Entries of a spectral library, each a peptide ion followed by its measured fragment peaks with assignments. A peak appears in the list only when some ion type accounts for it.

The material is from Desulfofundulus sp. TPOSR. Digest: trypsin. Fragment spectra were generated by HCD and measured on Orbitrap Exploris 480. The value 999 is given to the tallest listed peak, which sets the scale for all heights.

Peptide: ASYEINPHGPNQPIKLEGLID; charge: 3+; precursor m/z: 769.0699
110.072/39 <H immonium>
131.082/198 <a2>
134.046/180 <y1>
136.076/999 <Y immonium>
159.077/184 <b2>
223.109/221 <SY-CO internal>
235.120/84 <PH internal>
247.130/248 <y2>
251.104/107 <SY internal>
265.120/105 <YE-CO internal>
293.115/275 <YE internal>
300.157/82 <LEG internal>
304.130/334 <b3-H2O>
322.143/66 <b3>
380.146/127 <SYE internal>
413.242/92 <LEGL internal>
423.194/67 <a4>
433.175/42 <b4-H2O>
451.183/295 <b4>
536.273/41 <a5>
546.264/43 <b5-H2O>
564.271/66 <b5>
631.298/85 <PHGPNQ internal>
638.390/62 <PIKLEG internal>
660.364/39 <y12-NH3 2+>
757.416/45 <y14-NH3 2+>
765.924/170 <y14 2+>
766.421/202 <y14 2+ isotope>
787.453/87 <y7>
814.449/269 <y15 2+>
871.465/107 <y16 2+>
928.013/173 <y17 2+>
928.513/218 <y17 2+ isotope>
973.494/72 <b18 2+>
983.527/42 <y18-H2O 2+>
992.537/147 <y18 2+>
997.598/133 <y9>
1030.040/48 <b19 2+>
1030.542/91 <b19 2+ isotope>
1074.070/81 <y19 2+>
1074.581/123 <y19 2+ isotope>
1308.620/109 <b12>
1393.765/95 <y13>
1518.750/51 <b14>
1519.756/56 <b14 isotope>
Confidence: 0.99

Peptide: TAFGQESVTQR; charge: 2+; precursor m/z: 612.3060
101.072/166 <Q immonium>
120.081/838 <F immonium>
145.098/542 <a2>
173.093/502 <b2>
175.120/295 <y1>
404.231/279 <y3>
415.213/122 <y7-H2O 2+>
503.295/140 <y4>
526.266/228 <y9 2+>
590.331/637 <y5>
701.350/121 <y6-H2O>
719.372/692 <y6>
847.428/239 <y7>
904.448/999 <y8>
1051.526/643 <y9>
Confidence: 0.99